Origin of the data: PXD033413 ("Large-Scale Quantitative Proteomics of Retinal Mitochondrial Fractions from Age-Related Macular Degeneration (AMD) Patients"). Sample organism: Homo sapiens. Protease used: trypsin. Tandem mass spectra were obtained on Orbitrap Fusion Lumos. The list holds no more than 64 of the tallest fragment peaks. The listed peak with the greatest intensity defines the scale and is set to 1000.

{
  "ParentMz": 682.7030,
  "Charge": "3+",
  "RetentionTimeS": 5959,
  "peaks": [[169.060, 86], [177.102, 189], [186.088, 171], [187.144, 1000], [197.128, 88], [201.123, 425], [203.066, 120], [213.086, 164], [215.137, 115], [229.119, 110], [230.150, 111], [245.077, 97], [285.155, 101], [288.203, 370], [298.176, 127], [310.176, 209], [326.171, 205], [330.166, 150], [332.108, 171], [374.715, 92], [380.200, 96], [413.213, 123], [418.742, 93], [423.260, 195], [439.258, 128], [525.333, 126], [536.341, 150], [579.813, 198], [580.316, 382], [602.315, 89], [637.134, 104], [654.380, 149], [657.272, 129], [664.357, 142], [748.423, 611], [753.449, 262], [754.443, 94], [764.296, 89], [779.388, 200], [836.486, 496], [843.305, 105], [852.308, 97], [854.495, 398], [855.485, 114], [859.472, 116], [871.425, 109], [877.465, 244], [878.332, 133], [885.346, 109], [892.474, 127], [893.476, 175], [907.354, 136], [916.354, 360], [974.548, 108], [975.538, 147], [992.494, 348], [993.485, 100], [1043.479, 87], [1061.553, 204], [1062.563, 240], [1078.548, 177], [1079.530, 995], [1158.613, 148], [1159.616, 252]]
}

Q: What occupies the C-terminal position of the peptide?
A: The residue is lysine (K).

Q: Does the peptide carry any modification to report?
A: None to report.

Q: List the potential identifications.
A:
  DLTKPVVTISDEPDILYK (almost certain)

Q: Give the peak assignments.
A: {"y9": 1079.530, "y6": 748.423, "b8-H2O": 836.486, "a2": 201.123, "b8": 854.495, "y8": 992.494, "b7": 753.449, "y7": 877.465, "y2": 310.176, "internal PDI": 326.171, "y3": 423.260, "internal SDE": 332.108, "b3": 330.166, "y4": 536.341, "b6": 654.380, "internal PDIL": 439.258, "b2": 229.119, "b8-H2O++": 418.742, "y6++": 374.715, "internal PDILY": 602.315}

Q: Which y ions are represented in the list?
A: y2, y3, y4, y6, y7, y8 and y9.